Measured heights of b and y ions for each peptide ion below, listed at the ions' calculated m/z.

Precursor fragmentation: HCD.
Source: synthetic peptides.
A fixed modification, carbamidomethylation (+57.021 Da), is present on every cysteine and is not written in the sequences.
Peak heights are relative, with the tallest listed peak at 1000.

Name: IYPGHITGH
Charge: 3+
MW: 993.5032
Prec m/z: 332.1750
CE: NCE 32
156.0768=1000 y1
213.0982=310 y2
277.1547=20 b2
282.6481=420 y5++
311.1588=220 y6++
314.1459=370 y3
359.6852=260 y7++
427.2299=340 y4
564.2889=100 y5
621.3104=200 y6
718.3631=40 y7
//

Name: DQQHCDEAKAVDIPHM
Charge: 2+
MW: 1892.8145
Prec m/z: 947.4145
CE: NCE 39
244.0928=240 b2
287.1172=1000 y2
372.1514=114 b3
384.1700=886 y3
497.2541=63 y4
509.2103=203 b4
592.2435=63 b10++
612.2810=25 y5
641.7776=13 b11++
669.2409=101 b5
699.2911=13 b12++
711.3494=13 y6
784.2679=165 b6
913.3105=215 b7
984.3476=190 b8
1112.4425=51 b9
1183.4796=25 b10
1282.5481=25 b11
1397.5751=51 b12
//

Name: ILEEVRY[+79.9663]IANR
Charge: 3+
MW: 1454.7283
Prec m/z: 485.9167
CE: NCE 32
175.1190=80 y1
227.1754=80 b2
289.1619=30 y2
360.1990=50 y3
436.7105=20 y6++
473.2831=20 y4
486.2448=250 y7++
550.7661=130 y8++
615.2874=750 y9++
671.8294=1000 y10++
716.3127=40 y5
983.4598=10 b7
//

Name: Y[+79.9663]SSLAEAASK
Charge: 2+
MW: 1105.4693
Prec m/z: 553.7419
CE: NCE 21
147.1128=60 y1
234.1448=220 y2
305.1819=170 y3
331.0690=450 b2
376.2191=270 y4
388.7111=50 y8++
418.1010=230 b3
432.2271=10 y9++
505.2617=420 y5
531.1851=150 b4
576.2988=1000 y6
602.2222=190 b5
689.3828=380 y7
731.2648=100 b6
776.4149=800 y8
802.3019=80 b7
863.4469=110 y9
873.3390=100 b8
960.3710=30 b9
//

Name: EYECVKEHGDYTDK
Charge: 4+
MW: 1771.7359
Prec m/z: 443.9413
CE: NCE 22
147.1128=38 y1
262.1397=13 y2
363.1874=13 y3
364.8367=13 y9+++
397.8595=89 y10+++
451.2031=1000 y11+++
482.7040=13 y8++
494.2173=886 y12+++
526.2507=25 y4
546.7515=38 y9++
548.5717=165 y13+++
596.2856=25 y10++
676.3010=25 y11++
698.2991=38 y6
//